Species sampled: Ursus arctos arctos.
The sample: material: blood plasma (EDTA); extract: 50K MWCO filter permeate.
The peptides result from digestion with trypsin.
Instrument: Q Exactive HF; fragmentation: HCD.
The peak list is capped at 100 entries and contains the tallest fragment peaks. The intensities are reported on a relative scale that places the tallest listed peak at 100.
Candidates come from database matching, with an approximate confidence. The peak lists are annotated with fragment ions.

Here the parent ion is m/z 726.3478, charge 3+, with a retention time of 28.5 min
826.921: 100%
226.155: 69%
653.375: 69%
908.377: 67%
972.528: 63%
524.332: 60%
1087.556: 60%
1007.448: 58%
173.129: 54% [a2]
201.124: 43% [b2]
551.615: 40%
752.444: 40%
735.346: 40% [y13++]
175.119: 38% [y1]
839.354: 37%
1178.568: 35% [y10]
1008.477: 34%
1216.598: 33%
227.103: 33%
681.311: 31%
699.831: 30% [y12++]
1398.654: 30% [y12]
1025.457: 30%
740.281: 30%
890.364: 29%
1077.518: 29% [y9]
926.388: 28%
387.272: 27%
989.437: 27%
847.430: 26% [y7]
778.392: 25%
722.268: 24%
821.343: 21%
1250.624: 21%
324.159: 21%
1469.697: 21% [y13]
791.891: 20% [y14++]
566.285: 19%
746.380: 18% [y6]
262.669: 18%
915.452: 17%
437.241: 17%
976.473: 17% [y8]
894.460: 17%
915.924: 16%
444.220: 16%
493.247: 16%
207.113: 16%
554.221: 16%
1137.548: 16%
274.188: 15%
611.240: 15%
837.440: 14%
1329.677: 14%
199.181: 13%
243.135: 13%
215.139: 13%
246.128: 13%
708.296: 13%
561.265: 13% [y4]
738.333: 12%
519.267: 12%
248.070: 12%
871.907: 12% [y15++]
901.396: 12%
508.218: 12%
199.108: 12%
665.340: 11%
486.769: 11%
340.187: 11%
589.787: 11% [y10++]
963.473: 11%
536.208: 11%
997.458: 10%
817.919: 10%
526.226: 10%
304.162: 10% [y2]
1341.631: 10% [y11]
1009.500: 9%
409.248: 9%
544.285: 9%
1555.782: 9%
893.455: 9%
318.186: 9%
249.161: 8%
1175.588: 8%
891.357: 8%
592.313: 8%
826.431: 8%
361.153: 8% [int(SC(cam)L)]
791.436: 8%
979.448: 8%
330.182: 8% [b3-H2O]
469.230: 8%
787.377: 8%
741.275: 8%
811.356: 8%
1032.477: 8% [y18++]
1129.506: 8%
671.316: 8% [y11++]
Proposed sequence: LSFSC(cam)LAGYTTETGKQEER
Probability: 99%
Mods: carbamidomethylation on C5 | Molecular formula: C92H145N25O34S | Monoisotopic mass: 2176.0106 Da | Share of listed intensity explained: 22% | Cleavages seen: 15 of 18 | Protein match: Coagulation factor XIII B chain (F13B, A0A384BMF3) | Residues: 55-73 | Precursor neutral mass: 2176.022 Da